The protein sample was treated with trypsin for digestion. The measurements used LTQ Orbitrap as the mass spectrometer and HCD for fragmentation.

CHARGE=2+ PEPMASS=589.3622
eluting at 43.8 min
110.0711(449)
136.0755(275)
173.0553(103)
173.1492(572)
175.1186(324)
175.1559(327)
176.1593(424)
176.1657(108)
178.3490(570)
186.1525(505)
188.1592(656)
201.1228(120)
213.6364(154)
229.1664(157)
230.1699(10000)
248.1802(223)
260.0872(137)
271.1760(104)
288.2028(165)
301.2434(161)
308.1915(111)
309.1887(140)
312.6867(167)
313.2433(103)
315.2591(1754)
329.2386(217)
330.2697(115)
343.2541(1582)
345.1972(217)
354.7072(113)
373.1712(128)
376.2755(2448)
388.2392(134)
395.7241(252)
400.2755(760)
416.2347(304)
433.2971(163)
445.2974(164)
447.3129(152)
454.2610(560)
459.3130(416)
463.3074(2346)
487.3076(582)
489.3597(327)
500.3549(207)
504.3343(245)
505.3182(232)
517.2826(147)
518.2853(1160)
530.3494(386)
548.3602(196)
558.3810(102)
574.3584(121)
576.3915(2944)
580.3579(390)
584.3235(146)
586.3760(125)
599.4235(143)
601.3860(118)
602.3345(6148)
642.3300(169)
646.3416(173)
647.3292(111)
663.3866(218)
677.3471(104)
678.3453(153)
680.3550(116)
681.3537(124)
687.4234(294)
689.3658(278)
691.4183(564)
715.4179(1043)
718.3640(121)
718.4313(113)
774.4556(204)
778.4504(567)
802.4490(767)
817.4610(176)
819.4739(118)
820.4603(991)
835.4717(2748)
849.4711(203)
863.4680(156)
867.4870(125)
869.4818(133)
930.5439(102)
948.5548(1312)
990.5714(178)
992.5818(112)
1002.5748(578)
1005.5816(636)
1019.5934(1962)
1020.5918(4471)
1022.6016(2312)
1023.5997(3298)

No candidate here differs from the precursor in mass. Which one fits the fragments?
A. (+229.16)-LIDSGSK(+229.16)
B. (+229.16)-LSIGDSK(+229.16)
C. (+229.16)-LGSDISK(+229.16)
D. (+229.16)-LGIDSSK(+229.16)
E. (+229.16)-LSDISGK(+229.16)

Option C.

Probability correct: 99%
Peak assignments:
ion	m/z
whole tag	230.1699
internal GSD	260.0872
a(1)	315.2591
b(1)	343.2541
internal GSDI	373.1712
y(1)	376.2755
b(2)	400.2755
y(2)-H2O	445.2974
a(3)	459.3130
y(2)	463.3074
b(3)	487.3076
y(3)-H2O	558.3810
y(3)	576.3915
p-H2O^2+	580.3579
b(4)-H2O	584.3235
b(4)	602.3345
a(5)	687.4234
y(4)	691.4183
b(5)	715.4179
a(6)	774.4556
y(5)	778.4504
b(6)	802.4490
y(6)-H2O	817.4610
y(6)	835.4717